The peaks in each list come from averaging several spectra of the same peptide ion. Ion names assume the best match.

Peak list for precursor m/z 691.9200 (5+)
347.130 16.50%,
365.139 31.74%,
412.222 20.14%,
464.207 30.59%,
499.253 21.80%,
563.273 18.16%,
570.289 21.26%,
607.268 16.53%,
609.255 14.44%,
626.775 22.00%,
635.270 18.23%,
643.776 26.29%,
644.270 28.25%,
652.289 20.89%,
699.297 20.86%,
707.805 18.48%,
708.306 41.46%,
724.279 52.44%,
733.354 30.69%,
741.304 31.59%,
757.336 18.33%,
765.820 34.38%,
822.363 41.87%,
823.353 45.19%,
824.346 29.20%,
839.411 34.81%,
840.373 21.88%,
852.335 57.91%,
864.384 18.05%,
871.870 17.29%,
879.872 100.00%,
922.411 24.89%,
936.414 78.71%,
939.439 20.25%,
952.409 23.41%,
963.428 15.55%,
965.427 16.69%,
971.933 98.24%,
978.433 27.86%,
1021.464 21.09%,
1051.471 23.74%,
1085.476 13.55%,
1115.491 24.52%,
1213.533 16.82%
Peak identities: 412.222 (y3 +HQK), 499.253 (y4 +S), 570.289 (y5 +A), 733.354 (y6 +Y), 864.384 (y7 +M), 978.433 (y8 +N), 1115.491 (y9 +H), 626.775 (y10(2+) +H), 708.306 (y11(2+) +Y), 765.820 (y12(2+) +D), 822.363 (y13(2+) +I), 879.872 (y14(2+) +D), 936.414 (y15(2+) +I), 971.933 (y16(2+) +A), 1021.464 (y17(2+) +V), 365.139 (b3 +NSY), 464.207 (b4 +V), 563.273 (b5 +V), 643.776 (b12(2+)), 707.805 (b13(2+) +Q), 757.336 (b14(2+) +V), 1213.533 (y21-NH3(2+)), 347.130 (b3-H2O), 635.270 (b12-NH3(2+)), 699.297 (b13-NH3(2+)), 609.255 (PHSESA internal), 644.270 (b12(2+) 13C)
Ranked matches:
#1 NSYVVPHSESADQVAIDIDYHHNMYASHQK, 0.99
Modifications: none | Monoisotopic mass: 3454.5637 Da | Explained intensity: 65% | Bond coverage: 19 of 29

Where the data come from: Organism of origin: Zea mays. Fragment ions were generated by CID.